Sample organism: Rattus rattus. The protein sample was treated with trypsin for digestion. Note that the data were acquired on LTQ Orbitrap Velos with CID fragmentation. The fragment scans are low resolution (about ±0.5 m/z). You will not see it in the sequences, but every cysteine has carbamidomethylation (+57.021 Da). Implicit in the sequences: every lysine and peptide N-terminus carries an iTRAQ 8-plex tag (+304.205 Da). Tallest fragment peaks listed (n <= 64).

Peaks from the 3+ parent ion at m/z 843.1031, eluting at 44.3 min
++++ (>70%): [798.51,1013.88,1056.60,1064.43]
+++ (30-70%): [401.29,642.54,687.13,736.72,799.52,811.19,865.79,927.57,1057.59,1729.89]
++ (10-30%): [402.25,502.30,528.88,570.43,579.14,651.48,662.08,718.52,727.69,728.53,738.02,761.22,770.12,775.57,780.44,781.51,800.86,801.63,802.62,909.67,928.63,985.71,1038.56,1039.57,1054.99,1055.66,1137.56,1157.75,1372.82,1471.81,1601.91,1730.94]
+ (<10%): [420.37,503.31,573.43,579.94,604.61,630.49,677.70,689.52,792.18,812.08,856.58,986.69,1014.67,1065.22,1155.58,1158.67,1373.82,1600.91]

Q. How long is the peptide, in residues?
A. Peptide length = 22 residues.

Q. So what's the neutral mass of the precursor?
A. 2526.287 Da, the result of (m/z minus 1.00728) times 3.

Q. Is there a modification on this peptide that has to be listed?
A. No modifications to list.

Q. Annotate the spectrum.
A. 401.29: y3; 402.25: y3 iso1; 420.37: b1; 502.30: y4; 503.31: y4 iso1; 528.88: y9 2+ or b8 2+; 573.43: y5; 642.54: y12 2+; 651.48: b11 2+; 687.13: b12 2+; 718.52: b4; 727.69: b13-H2O 2+ or y14-H2O 2+; 736.72: b13 2+ or y14 2+; 775.57: b5; 780.44: y7-H2O; 792.18: b14-H2O 2+; 798.51: y7; 799.52: y7 iso1; 800.86: b14 2+; 856.58: b15-H2O 2+; 865.79: b15 2+; 927.57: y8; 928.63: y8 iso1; 985.71: b7; 986.69: b7 iso1; 1013.88: b18 2+; 1038.56: y9-H2O; 1054.99: y21 2+ or b19-H2O 2+; 1056.60: y9; 1057.59: y9 iso1; 1064.43: b19 2+; 1137.56: y10-H2O; 1155.58: y10; 1157.75: b9; 1372.82: b12; 1373.82: b12 iso1; 1471.81: y14; 1600.91: b14; 1729.89: b15; 1730.94: b15 iso1

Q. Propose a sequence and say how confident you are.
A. DLGQGPLATSGAVEEPQATPER
ID confidence: high
Other candidates: none